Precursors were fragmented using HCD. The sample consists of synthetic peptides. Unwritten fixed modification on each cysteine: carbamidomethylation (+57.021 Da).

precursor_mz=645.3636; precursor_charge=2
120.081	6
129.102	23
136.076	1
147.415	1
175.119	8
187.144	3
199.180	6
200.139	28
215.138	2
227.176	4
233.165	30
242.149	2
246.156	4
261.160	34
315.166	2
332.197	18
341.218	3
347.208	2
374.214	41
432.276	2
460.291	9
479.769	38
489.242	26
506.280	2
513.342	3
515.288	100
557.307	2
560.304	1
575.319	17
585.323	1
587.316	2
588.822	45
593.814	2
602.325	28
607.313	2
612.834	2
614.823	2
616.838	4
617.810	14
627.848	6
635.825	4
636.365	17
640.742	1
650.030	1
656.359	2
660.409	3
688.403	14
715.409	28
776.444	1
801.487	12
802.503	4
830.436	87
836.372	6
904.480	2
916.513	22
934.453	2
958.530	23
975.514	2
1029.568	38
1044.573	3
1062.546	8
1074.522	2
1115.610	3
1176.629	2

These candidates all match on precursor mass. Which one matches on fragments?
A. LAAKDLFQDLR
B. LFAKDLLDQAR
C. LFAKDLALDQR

Which one? B, LFAKDLLDQAR.

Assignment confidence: almost certain, 99%
Assigned peaks: y9++ = 515.288, y7 = 830.436, y10++ = 588.822, y3 = 374.214, y9 = 1029.568, y8++ = 479.769, b2 = 261.160, a2 = 233.165, y5 = 602.325, int AK = 200.139, y6 = 715.409, y4 = 489.242, y8 = 958.530, b8 = 916.513, b3 = 332.197, b5 = 575.319, precursor-H2O++ = 636.365, b6 = 688.403, b7 = 801.487, b4 = 460.291, y1 = 175.119, imm F = 120.081, int LL-CO = 199.180, int LL = 227.176, y2 = 246.156, b10 = 1115.610, a6 = 660.409, b9 = 1044.573, int AKD = 315.166, int FAK = 347.208, b5-H2O = 557.307, y10 = 1176.629, y9-H2O++ = 506.280